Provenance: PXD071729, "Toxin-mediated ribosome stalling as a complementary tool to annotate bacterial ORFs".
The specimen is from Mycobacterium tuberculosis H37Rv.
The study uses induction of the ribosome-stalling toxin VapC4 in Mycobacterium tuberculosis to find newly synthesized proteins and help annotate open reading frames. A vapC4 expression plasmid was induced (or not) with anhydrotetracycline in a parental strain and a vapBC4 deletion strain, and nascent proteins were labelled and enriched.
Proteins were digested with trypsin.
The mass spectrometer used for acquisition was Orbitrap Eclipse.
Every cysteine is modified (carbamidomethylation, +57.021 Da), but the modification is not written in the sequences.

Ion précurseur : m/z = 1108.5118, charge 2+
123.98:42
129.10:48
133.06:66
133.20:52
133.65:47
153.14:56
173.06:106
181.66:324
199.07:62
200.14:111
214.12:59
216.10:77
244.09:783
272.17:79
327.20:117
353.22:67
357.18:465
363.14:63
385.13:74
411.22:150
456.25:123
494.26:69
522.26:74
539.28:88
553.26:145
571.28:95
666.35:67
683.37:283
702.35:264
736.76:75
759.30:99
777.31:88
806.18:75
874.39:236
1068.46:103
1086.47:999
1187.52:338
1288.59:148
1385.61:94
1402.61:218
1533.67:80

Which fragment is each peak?
411.22 (y3+); 539.28 (y4+); 702.35 (y5+); 874.39 (y7+); 1086.47 (y9+); 1187.52 (y10+); 1402.61 (y12+); 173.06 (b2+); 244.09 (b3+); 357.18 (b4+); 456.25 (b5+); 683.37 (b7+); 129.10 (y1-H2O+); 1068.46 (y9-H2O+); 553.26 (b6-NH3+); 666.35 (b7-NH3+); 216.10 (a3+); 214.12 (internal VN); 327.20 (internal LVN); 385.13 (internal PDGD)

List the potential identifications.
DGALVNLMNTTPDGDYQTYK (0.99)

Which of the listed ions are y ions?
y3, y4, y5, y7, y9, y10 and y12.